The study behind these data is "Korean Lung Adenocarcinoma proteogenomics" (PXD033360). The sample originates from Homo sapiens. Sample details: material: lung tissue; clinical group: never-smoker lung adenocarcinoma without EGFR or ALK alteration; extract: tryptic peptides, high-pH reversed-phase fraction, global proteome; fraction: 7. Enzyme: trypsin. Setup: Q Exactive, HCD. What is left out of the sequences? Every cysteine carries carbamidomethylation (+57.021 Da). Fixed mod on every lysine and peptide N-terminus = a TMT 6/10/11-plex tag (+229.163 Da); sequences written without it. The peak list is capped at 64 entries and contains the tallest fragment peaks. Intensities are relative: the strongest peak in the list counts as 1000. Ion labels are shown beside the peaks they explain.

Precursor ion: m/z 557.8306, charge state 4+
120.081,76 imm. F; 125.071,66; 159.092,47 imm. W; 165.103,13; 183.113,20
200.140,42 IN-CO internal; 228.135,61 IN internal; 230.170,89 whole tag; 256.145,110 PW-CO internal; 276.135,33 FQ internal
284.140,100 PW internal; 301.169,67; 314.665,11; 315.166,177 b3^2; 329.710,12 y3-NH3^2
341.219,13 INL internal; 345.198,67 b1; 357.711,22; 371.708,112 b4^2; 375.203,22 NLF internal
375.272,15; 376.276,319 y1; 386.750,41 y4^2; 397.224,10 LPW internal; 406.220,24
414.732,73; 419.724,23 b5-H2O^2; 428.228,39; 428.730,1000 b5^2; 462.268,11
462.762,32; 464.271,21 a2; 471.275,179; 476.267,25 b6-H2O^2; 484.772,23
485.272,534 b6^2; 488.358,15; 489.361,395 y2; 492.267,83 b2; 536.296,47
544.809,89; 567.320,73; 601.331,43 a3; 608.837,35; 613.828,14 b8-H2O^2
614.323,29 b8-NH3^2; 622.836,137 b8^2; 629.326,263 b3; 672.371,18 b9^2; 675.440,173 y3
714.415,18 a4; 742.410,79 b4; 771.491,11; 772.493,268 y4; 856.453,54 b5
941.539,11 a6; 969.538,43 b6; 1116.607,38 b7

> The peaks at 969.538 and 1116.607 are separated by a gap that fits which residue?
For a gap of 147.069, the match is phenylalanine (F), with residue mass 147.068.

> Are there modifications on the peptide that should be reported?
No modification to report.

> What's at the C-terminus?
Lysine (K)

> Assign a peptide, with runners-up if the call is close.
DFHINLFQVLPWLK
P(correct): 99%

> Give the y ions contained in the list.
y1, y2, y3 and y4.